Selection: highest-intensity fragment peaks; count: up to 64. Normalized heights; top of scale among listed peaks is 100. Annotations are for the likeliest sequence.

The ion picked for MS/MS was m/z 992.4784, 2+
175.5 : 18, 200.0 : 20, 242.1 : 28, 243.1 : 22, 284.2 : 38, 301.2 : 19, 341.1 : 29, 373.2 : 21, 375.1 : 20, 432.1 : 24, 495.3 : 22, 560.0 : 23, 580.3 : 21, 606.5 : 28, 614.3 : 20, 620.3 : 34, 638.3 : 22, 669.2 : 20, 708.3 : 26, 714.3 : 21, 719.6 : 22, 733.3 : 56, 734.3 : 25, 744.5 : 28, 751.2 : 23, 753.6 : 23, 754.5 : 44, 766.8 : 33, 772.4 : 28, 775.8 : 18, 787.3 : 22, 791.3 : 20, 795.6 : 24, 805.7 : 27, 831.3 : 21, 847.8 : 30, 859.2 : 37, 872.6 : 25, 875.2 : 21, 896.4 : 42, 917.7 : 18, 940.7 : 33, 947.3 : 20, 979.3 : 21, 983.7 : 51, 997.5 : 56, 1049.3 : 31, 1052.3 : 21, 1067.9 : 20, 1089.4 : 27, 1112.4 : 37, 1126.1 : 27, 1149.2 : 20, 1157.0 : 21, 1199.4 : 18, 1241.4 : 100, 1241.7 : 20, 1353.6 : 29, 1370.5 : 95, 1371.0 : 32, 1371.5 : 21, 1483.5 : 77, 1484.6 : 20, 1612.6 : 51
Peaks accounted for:
mz,ion
375.1,y3
733.3,y6
896.4,y7
997.5,y8
1112.4,y9
1241.4,y10
1370.5,y11
1483.5,y12
373.2,b4
614.3,b6
979.3,y8-H2O
1353.6,y11-NH3
983.7,precursor-H2O 2+
734.3,y6 isotope
1484.6,y12 isotope
Candidate peptides:
1) ISTAQLEEDTYTQESLR (prob. 99%)
Formula: C83H134N22O34 | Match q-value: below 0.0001 | From protein: Uncharacterized protein (Tery_1558, Q115I6) | Species: Trichodesmium erythraeum | Order not fixed by the main ion series: I1-A4, T12-E14, S15-R17

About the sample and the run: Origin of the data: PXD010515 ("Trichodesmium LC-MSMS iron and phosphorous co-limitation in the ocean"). Sample origin: Trichodesmium erythraeum IMS101. Sample details: strain: IMS101. The peptides come from proteins digested with trypsin. Acquisition instrument: Orbitrap Fusion. Fragment masses are of low resolution, good to about 0.5 m/z.